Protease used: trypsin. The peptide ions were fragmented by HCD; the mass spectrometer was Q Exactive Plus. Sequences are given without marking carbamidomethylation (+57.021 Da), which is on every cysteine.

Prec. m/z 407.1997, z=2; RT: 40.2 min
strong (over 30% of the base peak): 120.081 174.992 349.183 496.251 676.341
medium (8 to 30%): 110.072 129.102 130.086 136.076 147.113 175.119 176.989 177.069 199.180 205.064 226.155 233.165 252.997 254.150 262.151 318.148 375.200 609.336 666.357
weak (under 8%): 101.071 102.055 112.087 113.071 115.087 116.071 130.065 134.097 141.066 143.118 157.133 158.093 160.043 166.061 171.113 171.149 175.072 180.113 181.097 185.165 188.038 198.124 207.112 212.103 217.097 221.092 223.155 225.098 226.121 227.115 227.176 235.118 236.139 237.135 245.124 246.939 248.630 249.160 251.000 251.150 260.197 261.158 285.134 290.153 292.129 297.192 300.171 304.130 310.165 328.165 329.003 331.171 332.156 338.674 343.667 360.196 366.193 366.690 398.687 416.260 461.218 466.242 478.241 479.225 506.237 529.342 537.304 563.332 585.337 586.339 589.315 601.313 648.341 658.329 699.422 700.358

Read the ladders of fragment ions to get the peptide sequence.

The 2+ precursor ion, m/z 407.1997, has neutral mass 812.385 Da.

Reading the y ions from the C-terminus, with water plus a proton (19.018) as the start:
y1 175.119: +156.101 = R
y2 262.151: +87.032 = S
y3 349.183: +87.032 = S
y4 496.251: +147.068 = F
y5 609.336: +113.085 = L/I
y6 666.357: +57.021 = G
Beyond the last y ion, up to the whole peptide (MH+): 147.04 = M(+15.99)

b series, read from the N-terminus, starting from a proton (1.007):
b2 205.064: +204.057 = tentatively G + M(+15.99), order unknown
b3 318.148: +113.084 = L/I

With a calculated mass of 812.385 Da, M[Oxidation]GIFSSR is the matched peptide. Caveat: nothing in these steps tells L from I.

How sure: 0.99
Fragment matches:
175.119: y1
262.151: y2
349.183: y3
496.251: y4
248.630: y4^2
609.336: y5
666.357: y6
205.064: b2
318.148: b3
158.093: y1-NH3
245.124: y2-NH3
331.171: y3-H2O
332.156: y3-NH3
478.241: y4-H2O
479.225: y4-NH3
648.341: y6-H2O
141.066: b2-CH4SO
254.150: b3-CH4SO
177.069: a2
290.153: a3
375.200: precursor-CH4SO^2
398.687: precursor-NH3^2
143.118: int. GI-CO
171.113: int. GI
175.072: int. SS
233.165: int. IF-CO
261.158: int. IF
112.087: imm(R-NH3)
120.081: imm(F)